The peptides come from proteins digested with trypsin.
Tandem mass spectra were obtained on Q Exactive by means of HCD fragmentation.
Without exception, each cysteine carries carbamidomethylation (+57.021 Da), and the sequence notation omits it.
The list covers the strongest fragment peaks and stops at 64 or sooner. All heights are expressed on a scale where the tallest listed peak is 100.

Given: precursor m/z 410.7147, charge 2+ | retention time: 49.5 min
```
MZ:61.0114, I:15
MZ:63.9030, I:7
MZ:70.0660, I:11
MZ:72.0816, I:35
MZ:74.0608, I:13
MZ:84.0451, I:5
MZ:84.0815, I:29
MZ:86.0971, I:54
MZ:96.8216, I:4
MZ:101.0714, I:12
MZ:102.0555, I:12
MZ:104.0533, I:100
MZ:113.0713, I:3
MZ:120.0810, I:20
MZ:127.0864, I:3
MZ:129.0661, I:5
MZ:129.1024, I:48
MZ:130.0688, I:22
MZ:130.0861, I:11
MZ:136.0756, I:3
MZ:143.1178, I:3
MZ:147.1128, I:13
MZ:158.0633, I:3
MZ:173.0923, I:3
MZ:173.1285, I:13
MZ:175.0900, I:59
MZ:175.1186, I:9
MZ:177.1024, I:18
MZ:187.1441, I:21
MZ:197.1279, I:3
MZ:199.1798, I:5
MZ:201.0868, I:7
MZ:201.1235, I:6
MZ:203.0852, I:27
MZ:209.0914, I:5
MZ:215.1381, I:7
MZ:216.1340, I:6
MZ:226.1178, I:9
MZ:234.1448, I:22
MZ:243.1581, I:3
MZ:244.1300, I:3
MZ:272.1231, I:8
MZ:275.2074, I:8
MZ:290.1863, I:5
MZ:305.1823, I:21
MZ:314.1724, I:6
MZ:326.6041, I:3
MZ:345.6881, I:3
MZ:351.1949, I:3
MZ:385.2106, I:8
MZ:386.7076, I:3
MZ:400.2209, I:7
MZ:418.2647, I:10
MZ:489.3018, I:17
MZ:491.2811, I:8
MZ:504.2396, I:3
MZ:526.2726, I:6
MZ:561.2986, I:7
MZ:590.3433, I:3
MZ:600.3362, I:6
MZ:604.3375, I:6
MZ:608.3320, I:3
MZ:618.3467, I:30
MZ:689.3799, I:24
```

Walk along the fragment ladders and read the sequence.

Precursor neutral mass is 819.415 Da (m/z 410.7147, charge state 2+).

Stepping through the y ions from the C-terminus, beginning from water plus a proton (19.018):
y1 147.1128: +128.0950 = K
y2 234.1448: +87.0320 = S
y3 305.1823: +71.0375 = A
y4 418.2647: +113.0824 = L/I
y5 489.3018: +71.0371 = A
y6 618.3467: +129.0449 = E
y7 689.3799: +71.0332 = A
End of the y ladder to MH+: 131.04 = M

Matched peptide: MAEALASK. Calculated mass: 819.416 Da. Note that the steps do not separate L from I.

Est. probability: 99%
Fragment assignments: 104.0533 = imm. M, 175.0900 = a2+, 86.0971 = imm. L/I, 129.1024 = y1-H2O+, 618.3467 = y6+, 84.0815 = imm. K-NH3, 203.0852 = b2+, 689.3799 = y7+, 234.1448 = y2+, 305.1823 = y3+, 489.3018 = y5+, 147.1128 = y1+, 102.0555 = imm. E, 130.0861 = y1-NH3+, 418.2647 = y4+, 385.2106 = internal AEAL, 272.1231 = internal AEA, 201.0868 = internal AE, 216.1340 = y2-H2O+, 314.1724 = internal EAL, 600.3362 = y6-H2O+, 201.1235 = y4-NH3++, 84.0451 = imm. E-H2O, 173.0923 = internal AE-CO